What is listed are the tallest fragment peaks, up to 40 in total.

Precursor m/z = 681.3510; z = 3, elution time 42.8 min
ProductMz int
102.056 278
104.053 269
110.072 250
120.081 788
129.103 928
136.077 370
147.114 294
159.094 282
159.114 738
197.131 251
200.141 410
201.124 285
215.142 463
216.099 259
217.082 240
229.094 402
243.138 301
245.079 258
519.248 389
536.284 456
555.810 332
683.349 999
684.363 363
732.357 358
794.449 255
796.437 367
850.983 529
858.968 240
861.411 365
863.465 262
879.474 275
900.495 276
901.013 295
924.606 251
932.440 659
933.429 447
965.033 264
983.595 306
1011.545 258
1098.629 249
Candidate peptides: {"HDVLAFLTNVAENVGDEAK": "secure"}
Formula: C89H140N24O31 | Calculated mass: 2041.0116 Da | Share of listed intensity explained: 50% | Protein match: Adenylosuccinate lyase (DEACI_1631, A0A8S0W2T4) | Residues whose order the peaks leave open: H1-A5, T8-N9, N13-V14, G15-A18
Peak identities:
E immonium	102.056
H immonium	110.072
F immonium	120.081
y1-H2O	129.103
y1	147.114
y2-H2O	200.141
y2-NH3	201.124
y5	519.248
b5	536.284
b10^2	555.810
b6	683.349
y7	732.357
b7	796.437
y8	861.411
b8-H2O	879.474
y9	932.440
b9	1011.545

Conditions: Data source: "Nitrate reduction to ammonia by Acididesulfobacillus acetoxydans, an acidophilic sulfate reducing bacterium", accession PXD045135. Sample from Acididesulfobacillus acetoxydans. Experimental condition: strain: DSM 29876; material: cells; medium: anoxic basal medium with glycerol and yeast extract; time: mid-exponential phase; treatment: nitrate as electron acceptor (20 mM nitrate). The proteins were cleaved with trypsin. Peptides were fragmented with HCD and the spectra were recorded on Orbitrap Exploris 480.